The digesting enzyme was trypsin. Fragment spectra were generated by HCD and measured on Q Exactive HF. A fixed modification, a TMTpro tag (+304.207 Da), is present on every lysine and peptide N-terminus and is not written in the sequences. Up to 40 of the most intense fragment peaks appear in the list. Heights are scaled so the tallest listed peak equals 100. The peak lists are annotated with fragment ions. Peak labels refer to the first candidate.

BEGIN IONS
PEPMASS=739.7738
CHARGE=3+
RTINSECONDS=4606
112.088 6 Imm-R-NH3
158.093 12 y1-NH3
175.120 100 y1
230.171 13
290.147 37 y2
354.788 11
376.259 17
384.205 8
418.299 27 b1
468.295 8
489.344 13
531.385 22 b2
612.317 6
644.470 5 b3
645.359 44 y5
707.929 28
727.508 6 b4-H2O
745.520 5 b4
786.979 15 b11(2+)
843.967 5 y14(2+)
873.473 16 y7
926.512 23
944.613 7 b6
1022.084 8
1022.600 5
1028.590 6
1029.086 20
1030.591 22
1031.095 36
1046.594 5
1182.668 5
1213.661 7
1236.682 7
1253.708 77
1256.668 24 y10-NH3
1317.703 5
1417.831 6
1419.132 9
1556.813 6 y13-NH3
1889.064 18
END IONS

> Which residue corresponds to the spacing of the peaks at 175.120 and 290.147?
The two peaks differ by 115.027; this matches aspartate (D), residue mass 115.027.

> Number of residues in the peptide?
Peptide length = 16 residues.

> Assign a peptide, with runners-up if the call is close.
IILTAQPFRLDLLEDR (confident, 99%)

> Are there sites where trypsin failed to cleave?
Total missed: 1 (after R9).